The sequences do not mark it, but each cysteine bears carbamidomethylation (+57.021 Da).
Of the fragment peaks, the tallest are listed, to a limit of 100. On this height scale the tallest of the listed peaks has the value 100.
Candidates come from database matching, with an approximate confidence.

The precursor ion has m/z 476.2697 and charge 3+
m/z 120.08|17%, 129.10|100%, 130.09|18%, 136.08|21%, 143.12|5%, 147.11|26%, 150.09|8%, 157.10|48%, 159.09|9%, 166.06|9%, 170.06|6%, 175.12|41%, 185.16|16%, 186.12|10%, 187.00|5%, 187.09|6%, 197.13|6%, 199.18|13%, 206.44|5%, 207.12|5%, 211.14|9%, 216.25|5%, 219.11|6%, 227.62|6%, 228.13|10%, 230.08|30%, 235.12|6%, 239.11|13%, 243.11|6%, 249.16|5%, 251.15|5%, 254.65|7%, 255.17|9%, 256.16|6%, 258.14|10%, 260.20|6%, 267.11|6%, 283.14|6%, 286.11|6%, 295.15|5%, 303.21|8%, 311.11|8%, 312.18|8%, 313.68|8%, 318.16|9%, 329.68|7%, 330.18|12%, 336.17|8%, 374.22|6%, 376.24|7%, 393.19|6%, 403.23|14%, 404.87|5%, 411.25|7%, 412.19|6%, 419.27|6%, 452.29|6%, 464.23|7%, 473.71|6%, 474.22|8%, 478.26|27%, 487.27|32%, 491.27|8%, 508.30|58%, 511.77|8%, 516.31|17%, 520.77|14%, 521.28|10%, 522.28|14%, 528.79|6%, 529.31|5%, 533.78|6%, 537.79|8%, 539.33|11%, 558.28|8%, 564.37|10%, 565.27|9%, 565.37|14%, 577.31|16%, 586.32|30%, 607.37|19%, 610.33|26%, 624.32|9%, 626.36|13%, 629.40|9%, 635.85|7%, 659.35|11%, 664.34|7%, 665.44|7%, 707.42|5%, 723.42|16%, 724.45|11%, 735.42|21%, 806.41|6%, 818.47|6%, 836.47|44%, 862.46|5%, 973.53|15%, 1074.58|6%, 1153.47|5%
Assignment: [+43.0058]-LVPTHTQVPVHR
How sure: confident, 99%
Could also be: n/a
Precursor mass error: +2.2 ppm
Matched intensity: 47%
Bonds covered: 11 of 11
Organism: Homo sapiens
Neutral mass: 1425.787 Da
Fragment assignments: 175.12 = y(1) +R, 312.18 = y(2) +H, 411.25 = y(3) +V, 508.30 = y(4) +P, 254.65 = y(4)++, 607.37 = y(5) +V, 735.42 = y(6) +Q, 836.47 = y(7) +T, 973.53 = y(8) +H, 487.27 = y(8)++, 1074.58 = y(9) +T, 537.79 = y(9)++, 586.32 = y(10)++ +P, 635.85 = y(11)++ +V, 157.10 = b(1) +[+43.0058]-L, 256.16 = b(2) +V, 295.15 = y(2)-NH3, 491.27 = y(4)-NH3, 818.47 = y(7)-H2O, 478.26 = y(8)-H2O++, 528.79 = y(9)-H2O++, 577.31 = y(10)-H2O++, 129.10 = a(1), 197.13 = VP internal, 228.13 = QV internal, 239.11 = TH internal, 318.16 = PTH-H2O internal, 336.17 = PTH internal, 565.27 = PTHTQ internal, 664.34 = PTHTQV internal

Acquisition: Species of origin: Homo sapiens. The enzyme used for digestion was trypsin. Which fragmentation method? HCD.